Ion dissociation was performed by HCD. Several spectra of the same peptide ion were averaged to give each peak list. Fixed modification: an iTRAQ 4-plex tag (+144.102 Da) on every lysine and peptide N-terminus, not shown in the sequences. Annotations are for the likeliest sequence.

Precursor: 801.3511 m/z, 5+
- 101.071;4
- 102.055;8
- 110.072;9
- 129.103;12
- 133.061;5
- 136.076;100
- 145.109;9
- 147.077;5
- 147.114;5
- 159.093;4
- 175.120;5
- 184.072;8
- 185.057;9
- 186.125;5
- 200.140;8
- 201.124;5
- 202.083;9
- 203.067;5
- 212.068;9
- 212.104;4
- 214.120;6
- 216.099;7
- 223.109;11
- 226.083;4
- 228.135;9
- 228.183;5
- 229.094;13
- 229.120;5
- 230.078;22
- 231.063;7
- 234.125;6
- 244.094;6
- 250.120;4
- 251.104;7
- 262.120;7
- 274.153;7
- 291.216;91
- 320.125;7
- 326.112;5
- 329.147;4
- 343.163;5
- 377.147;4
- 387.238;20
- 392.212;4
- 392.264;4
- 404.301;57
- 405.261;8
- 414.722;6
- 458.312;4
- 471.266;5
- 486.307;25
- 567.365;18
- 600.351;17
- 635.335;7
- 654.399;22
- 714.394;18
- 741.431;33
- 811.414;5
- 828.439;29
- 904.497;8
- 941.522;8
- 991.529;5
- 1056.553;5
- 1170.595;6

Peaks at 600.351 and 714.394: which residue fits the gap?
The residue mass of asparagine (N) is 114.043, which matches the gap of 114.043.

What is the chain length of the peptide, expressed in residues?
Residue count: 32.

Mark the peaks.
y1+ = 291.216, y2+ = 404.301, y3+ = 567.365, y4+ = 654.399, y5+ = 741.431, y6+ = 904.497, y7+ = 991.529, b1+ = 274.153, b2+ = 387.238, b3+ = 486.307, b4+ = 600.351, b5+ = 714.394, b6+ = 828.439, b7+ = 941.522, b8+ = 1056.553, b9+ = 1170.595, b6-NH3+ = 811.414, a3+ = 458.312, internal NS-H2O = 184.072, internal VN-CO = 186.125, internal NI-CO = 200.140, internal ID-CO = 201.124, internal NS = 202.083, internal DD-CO = 203.067, internal VN = 214.120, internal SY-CO = 223.109, internal NI = 228.135, internal NN = 229.094, internal ID = 229.120, internal DN = 230.078, internal DD = 231.063, internal NF-CO = 234.125, internal SY = 251.104, internal NF = 262.120, internal DNV = 329.147, internal NID = 343.163, internal FND = 377.147, immonium E = 102.055, immonium Y = 136.076, tag ion = 145.109

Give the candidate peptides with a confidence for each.
1) ELVNNNIDNVNFNDDDDNNYDDDGNSYSSYIK	0.99

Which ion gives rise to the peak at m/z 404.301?
That's y2+ at m/z 404.301, in other words the last 2 residues (IK), charge 1+.

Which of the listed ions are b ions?
b1, b2, b3, b4, b5, b6, b7, b8 and b9.

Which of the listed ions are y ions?
y1, y2, y3, y4, y5, y6 and y7.